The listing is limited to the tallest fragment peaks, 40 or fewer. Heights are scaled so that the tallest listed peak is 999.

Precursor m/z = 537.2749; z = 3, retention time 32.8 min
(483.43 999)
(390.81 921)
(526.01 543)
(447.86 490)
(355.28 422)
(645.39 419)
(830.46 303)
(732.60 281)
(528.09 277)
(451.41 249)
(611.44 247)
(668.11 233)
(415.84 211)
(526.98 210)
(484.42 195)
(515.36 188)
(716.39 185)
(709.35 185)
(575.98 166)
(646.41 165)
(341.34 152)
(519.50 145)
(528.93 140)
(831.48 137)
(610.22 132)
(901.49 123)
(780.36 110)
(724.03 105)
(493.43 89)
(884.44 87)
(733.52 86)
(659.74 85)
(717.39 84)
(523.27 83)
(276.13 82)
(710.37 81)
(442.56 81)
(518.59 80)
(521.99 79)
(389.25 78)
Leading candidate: HHATYVANANAALEK, probability 0.99
PTMs: none | Elemental formula: C70H108N22O22 | Precursor mass error: +1.3 ppm | Explained intensity: 72% | Neutral mass: 1608.803 Da
Labelled peaks:
276.13 → y2
389.25 → y3
645.39 → y6
716.39 → y7
830.46 → y8
415.84 → y8(2+)
901.49 → y9
451.41 → y9(2+)
610.22 → b5
709.35 → b6
355.28 → b6(2+)
780.36 → b7
390.81 → b7(2+)
447.86 → b8(2+)
483.43 → b9(2+)
575.98 → b11(2+)
611.44 → b12(2+)
732.60 → b14(2+)
884.44 → y9-17
668.11 → b13(2+) or y13(2+)
646.41 → y6+i
710.37 → b6+i
717.39 → y7+i
831.48 → y8+i

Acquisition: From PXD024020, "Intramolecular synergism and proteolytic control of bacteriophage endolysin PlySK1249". Organisms in this study: Streptococcus agalactiae FSL S3-026 and Streptococcus dysgalactiae subsp. equisimilis SK1249. The enzyme used for digestion was trypsin. Fragment m/z values are accurate only to about 0.5.